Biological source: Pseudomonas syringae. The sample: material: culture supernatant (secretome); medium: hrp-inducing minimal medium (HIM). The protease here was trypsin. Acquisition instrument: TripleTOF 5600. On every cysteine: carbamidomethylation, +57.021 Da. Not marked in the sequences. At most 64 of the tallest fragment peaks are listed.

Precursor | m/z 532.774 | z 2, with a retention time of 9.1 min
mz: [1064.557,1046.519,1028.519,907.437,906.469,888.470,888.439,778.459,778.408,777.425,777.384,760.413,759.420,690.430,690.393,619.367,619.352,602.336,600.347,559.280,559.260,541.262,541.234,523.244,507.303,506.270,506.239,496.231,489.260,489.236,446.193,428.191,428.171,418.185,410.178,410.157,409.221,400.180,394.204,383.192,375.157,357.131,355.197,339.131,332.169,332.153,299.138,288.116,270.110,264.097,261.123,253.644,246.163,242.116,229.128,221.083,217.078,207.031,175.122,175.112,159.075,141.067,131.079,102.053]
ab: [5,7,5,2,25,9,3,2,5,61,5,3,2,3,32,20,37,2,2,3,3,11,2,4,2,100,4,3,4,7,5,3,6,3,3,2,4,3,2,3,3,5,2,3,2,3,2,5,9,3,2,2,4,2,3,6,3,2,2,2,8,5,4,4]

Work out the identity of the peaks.
a2 131.079
b2-18 141.067
b2 159.075
y1 175.122
y2-17 229.128
PY internal 261.123
b3-18 270.110
b3 288.116
b4 375.157
y3 409.221
b5-18 428.171
b5 446.193
y4 506.270
b6-18 541.262
b6 559.280
y5-17 602.336
y5 619.352
y6 690.393
y7-18 759.420
y7-17 760.413
y7 777.425
y8-18 888.470
y8 906.469

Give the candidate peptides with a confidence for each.
GTESALPYAR (99%)

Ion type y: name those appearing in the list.
y1, y3, y4, y5, y6, y7 and y8.